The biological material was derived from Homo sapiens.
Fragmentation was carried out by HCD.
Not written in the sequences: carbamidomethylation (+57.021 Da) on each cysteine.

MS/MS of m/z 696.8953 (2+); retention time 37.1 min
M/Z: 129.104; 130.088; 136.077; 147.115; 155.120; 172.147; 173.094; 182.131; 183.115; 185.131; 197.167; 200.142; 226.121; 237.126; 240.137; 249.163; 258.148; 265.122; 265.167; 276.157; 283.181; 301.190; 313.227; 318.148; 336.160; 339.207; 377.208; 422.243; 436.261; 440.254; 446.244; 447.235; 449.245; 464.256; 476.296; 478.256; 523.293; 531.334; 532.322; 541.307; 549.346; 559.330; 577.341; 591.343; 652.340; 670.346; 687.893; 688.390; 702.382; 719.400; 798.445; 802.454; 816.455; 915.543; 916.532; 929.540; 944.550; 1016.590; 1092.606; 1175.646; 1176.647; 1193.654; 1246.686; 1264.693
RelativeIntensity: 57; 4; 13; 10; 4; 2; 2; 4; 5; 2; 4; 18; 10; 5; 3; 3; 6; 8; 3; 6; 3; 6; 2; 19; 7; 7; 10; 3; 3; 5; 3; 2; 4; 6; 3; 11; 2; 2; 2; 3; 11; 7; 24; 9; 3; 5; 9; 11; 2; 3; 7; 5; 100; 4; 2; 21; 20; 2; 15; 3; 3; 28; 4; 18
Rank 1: KATYLPQLTTEK - 0.99
PTMs: none
Formula: C63H105N15O20
Calculated monoisotopic mass: 1391.7660 Da
Mass error: +7.2 ppm
Cleavages seen: 11 of 11
Protein match: Short/branched chain specific acyl-CoA dehydrogenase, mitochondrial (ACADSB, P45954)
Residues: 159-170
Taxon: Homo sapiens
Neutral mass: 1391.776 Da
Residues whose order the peaks leave open: none
Peak assignments: 816.455 y7 | 129.104 y1-H2O | 1193.654 y10 | 577.341 b5 | 929.540 y8 | 318.148 int ATY-H2O | 1264.693 y11 | 200.142 b2 | 1092.606 y9 | 136.077 Imm-Y | 549.346 a5 | 478.256 y4 | 688.390 precursor-NH3 2+ | 226.121 int PQ | 377.208 y3 | 147.115 y1 | 687.893 precursor-H2O 2+ | 591.343 y5 | 265.122 int TY | 339.207 int LPQ | 336.160 int ATY | 798.445 y7-H2O | 559.330 b5-H2O | 464.256 b4 | 258.148 y2-H2O | 276.157 y2 | 301.190 b3 | 670.346 int PQLTTE | 183.115 b2-NH3 | 802.454 b7 | 440.254 int PQLT | 237.126 int TY-CO | 1246.686 b11 | 130.088 y1-NH3 | 449.245 int ATYL | 915.543 b8 | 182.131 b2-H2O | 541.307 int PQLTT | 436.261 a4 | 1176.647 y10-H2O isotope | 446.244 b4-H2O | 1175.646 y10-H2O | 719.400 y6 | 283.181 b3-H2O | 1016.590 b9 | 173.094 int AT | 172.147 a2